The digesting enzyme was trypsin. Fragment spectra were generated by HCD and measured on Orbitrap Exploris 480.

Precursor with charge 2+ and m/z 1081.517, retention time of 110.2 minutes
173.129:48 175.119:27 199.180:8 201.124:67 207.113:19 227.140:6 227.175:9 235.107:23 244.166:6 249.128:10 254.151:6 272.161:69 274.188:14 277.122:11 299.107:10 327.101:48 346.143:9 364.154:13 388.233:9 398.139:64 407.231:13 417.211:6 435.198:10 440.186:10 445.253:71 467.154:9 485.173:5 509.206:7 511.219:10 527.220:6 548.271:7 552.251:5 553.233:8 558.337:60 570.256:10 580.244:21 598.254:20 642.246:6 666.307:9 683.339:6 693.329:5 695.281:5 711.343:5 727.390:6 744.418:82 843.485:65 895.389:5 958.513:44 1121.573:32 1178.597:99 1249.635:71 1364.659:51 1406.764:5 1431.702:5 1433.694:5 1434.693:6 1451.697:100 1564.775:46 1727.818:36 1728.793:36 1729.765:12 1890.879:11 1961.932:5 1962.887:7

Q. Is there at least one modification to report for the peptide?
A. Yes. On the peptide: dioxidation on M5.

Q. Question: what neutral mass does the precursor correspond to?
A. M = (m/z − 1.00728) × 2 = 2161.019 Da.

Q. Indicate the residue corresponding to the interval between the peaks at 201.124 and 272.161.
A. A residue mass of 71.037, that of alanine (A), matches the observed gap of 71.037.

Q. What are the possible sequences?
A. SLAYM[Dioxidation]LSDAGYDVWLGNVR
Match probability: 90%
Lower-ranked matches: -

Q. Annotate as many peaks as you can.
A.
a2: 173.129
y1: 175.119
b2: 201.124
internal-AY-CO: 207.113
internal-AY: 235.107
a3: 244.166
internal-M[Dioxidation]L-CO: 249.128
b3-H2O: 254.151
b3: 272.161
y2: 274.188
internal-M[Dioxidation]L: 277.122
internal-YM[Dioxidation]-CO: 299.107
internal-YM[Dioxidation]: 327.101
internal-M[Dioxidation]LS-H2O: 346.143
internal-M[Dioxidation]LS: 364.154
y3: 388.233
internal-AYM[Dioxidation]: 398.139
b4-H2O: 417.211
internal-YM[Dioxidation]L: 440.186
y4: 445.253
internal-LAYM[Dioxidation]: 511.219
internal-YM[Dioxidation]LS: 527.220
y5: 558.337
a5: 570.256
b5-H2O: 580.244
b5: 598.254
b6-H2O: 693.329
b6: 711.343
y6-NH3: 727.390
y6: 744.418
y7: 843.485
b8-H2O: 895.389
y8: 958.513
y9: 1121.573
y10: 1178.597
y11: 1249.635
y12: 1364.659
y13-H2O: 1433.694
y13-H2O 13C: 1434.693
y13: 1451.697
y14: 1564.775
y15: 1727.818
y16: 1890.879

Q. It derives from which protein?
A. Egg-specific protein (693022, Q17219), residues 257 to 275.

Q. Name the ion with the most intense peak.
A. That's y13 at m/z 1451.697, in other words the last 13 residues (SDAGYDVWLGNVR), charge 1+.